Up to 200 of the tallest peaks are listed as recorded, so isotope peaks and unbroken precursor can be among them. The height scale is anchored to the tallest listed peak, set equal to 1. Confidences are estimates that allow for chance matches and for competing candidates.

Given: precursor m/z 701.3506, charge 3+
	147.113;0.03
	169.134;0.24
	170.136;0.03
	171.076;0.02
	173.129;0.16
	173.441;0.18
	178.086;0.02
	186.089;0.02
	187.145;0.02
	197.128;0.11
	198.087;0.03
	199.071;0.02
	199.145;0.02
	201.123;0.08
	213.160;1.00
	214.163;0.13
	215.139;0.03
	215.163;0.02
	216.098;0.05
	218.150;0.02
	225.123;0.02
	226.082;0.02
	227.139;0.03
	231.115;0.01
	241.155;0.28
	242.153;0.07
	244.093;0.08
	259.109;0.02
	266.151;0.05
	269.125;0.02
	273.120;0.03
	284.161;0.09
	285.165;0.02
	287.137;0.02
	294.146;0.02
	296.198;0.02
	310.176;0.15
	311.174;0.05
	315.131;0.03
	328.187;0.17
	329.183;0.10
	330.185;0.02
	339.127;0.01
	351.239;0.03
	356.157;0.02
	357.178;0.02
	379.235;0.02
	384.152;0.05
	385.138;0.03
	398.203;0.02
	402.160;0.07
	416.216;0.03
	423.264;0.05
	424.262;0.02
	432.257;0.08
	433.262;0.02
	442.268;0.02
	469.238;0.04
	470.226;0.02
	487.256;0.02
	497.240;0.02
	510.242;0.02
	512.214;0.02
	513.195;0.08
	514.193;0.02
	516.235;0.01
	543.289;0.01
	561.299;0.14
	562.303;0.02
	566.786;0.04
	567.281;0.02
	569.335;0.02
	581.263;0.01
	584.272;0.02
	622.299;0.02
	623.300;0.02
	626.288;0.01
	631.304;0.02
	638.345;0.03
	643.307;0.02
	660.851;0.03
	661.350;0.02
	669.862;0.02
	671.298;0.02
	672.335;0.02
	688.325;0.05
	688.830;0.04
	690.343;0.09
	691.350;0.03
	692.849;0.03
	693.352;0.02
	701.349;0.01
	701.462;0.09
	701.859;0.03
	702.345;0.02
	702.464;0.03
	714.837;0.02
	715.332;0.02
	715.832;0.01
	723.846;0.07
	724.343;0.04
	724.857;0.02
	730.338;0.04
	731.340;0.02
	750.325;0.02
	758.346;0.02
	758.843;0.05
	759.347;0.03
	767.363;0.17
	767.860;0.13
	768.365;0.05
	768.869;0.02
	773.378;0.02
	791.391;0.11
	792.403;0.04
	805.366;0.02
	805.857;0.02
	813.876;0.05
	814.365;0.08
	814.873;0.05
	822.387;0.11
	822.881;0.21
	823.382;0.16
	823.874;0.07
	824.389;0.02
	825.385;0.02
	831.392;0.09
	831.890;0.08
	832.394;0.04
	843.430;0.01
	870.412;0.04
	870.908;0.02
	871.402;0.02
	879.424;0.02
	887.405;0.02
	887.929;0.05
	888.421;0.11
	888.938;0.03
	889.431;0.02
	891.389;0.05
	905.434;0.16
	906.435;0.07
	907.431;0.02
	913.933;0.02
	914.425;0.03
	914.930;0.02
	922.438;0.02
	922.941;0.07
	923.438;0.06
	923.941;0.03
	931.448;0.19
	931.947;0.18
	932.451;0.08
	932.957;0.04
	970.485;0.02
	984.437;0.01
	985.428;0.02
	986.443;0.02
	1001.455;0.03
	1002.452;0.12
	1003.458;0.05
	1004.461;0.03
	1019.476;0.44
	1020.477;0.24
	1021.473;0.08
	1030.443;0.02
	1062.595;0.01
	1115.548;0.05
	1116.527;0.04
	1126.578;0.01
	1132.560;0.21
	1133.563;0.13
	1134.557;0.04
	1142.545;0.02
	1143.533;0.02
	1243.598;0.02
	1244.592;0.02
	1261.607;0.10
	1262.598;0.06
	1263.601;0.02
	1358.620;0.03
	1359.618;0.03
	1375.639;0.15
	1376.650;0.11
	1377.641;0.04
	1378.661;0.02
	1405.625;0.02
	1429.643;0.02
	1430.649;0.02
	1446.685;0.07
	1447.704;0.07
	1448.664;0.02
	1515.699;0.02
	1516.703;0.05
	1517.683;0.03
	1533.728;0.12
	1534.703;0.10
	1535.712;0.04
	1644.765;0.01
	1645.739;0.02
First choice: [Delta:H(2)C(2)]-TLSLQSANEINNTEEREK (80%)
Observed mass: 2101.030 Da
Interpreted peaks: 147.113 is y1 +K, 432.257 is y3 +RE, 561.299 is y4 +E, 690.343 is y5 +E, 791.391 is y6 +T, 905.434 is y7 +N, 1019.476 is y8 +N, 510.242 is y8++, 1132.560 is y9 +I, 566.786 is y9++, 1261.607 is y10 +E, 631.304 is y10++, 1375.639 is y11 +N, 688.325 is y11++, 1446.685 is y12 +A, 723.846 is y12++, 1533.728 is y13 +S, 767.363 is y13++, 831.392 is y14++ +Q, 887.929 is y15++ +L, 931.448 is y16++ +S, 241.155 is b2 +[Delta:H(2)C(2)]-TL, 328.187 is b3 +S, 569.335 is b5 +LQ, 970.485 is b9, 543.289 is y4-H2O, 672.335 is y5-H2O, 773.378 is y6-H2O, 1002.452 is y8-NH3, 1243.598 is y10-H2O, 622.299 is y10-H2O++, 1358.620 is y11-NH3, 714.837 is y12-H2O++, 715.332 is y12-NH3++, 1515.699 is y13-H2O, 758.843 is y13-NH3++, 822.387 is y14-H2O++, 822.881 is y14-NH3++, 879.424 is y15-NH3++, 922.438 is y16-H2O++, 922.941 is y16-NH3++, 310.176 is b3-H2O, 423.264 is b4-H2O, 638.345 is b6-H2O, 213.160 is a2, 701.349 is p+++, 173.129 is int. LS-CO, 186.089 is int. AN, 198.087 is int. QS-H2O, 201.123 is int. LS, 216.098 is int. QS, 226.082 is int. NE-H2O, 244.093 is int. NE, 269.125 is int. QSA-H2O, 273.120 is int. SAN, 287.137 is int. QSA, 311.174 is int. SLQ-H2O, 315.131 is int. ANE, 329.183 is int. SLQ, 357.178 is int. NEI, 402.160 is int. SANE, 416.216 is int. SLQS, 442.268 is int. LSLQ, 214.163 is a2 isotope, 330.185 is int. SLQ isotope, 433.262 is y3 isotope, 562.303 is y4 isotope, 688.830 is y11++ isotope, 691.350 is y5 isotope, 715.832 is y12-NH3++ isotope, 724.343 is y12++ isotope, 759.347 is y13-NH3++ isotope, 767.860 is y13++ isotope, 768.365 is y13++ 2nd isotope, 768.869 is y13++ 3rd isotope, 823.382 is y14-NH3++ isotope, 831.890 is y14++ isotope, 832.394 is y14++ 2nd isotope, 906.435 is y7 isotope, 907.431 is y7 2nd isotope, 923.438 is y16-NH3++ isotope, 923.941 is y16-NH3++ 2nd isotope, 931.947 is y16++ isotope, 932.451 is y16++ 2nd isotope, 932.957 is y16++ 3rd isotope, 1003.458 is y8-NH3 isotope, 1004.461 is y8-NH3 2nd isotope, 1020.477 is y8 isotope, 1021.473 is y8 2nd isotope, 1133.563 is y9 isotope, 1134.557 is y9 2nd isotope, 1244.592 is y10-H2O isotope, 1359.618 is y11-NH3 isotope, 1376.650 is y11 isotope

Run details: The origin of the sample is Clostridioides difficile 630. Sample conditions: strain: 630; material: cell lysate; extract: RNA-bait pull-down eluate (streptavidin beads). Digest: trypsin. MS/MS on Orbitrap Fusion, fragmentation by HCD.